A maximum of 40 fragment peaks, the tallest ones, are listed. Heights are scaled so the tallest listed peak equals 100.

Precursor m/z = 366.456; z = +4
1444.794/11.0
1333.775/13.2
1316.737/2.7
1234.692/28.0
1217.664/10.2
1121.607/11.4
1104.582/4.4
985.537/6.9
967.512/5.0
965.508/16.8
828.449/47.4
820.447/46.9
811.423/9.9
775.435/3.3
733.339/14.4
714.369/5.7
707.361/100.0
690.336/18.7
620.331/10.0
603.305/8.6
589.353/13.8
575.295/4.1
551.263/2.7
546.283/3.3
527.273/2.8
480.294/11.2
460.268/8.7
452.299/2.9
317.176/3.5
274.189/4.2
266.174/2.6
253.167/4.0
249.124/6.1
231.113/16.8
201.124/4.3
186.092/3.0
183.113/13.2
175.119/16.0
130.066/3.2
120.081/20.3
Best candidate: EVLRHPRDWVR
Confidence: 99%
Modified residues: none; Molecular formula: C65H103N23O16; Calculated monoisotopic mass: 1461.7953 Da; Share of listed intensity explained: 39%; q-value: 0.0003; From protein: Oxygen-dependent coproporphyrinogen-III oxidase, mitochondrial (CPOX, P36551); Residues: 444-454; Measured neutral mass: 1461.795 Da; Order not fixed by the main ion series: P6-R7
Peak annotations:
- 175.12: y1
- 201.12: a2
- 274.19: y2
- 460.27: y3
- 480.29: b4-H2O
- 575.30: y4
- 714.37: y5-NH3
- 811.42: y6-NH3
- 828.45: y6
- 965.51: y7
- 985.54: b8-H2O
- 1104.58: y8-NH3
- 1121.61: y8
- 1217.66: y9-NH3
- 1234.69: y9
- 1316.74: y10-NH3
- 1333.78: y10

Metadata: Taxonomy: Homo sapiens. Sample conditions: material: lung tumor tissue; clinical group: non-small cell lung carcinoma; extract: MHC class I immunoprecipitation (W6/32), eluted peptides. No digest: the peptides were measured without adding a protease. The peptides were measured on orbitrap.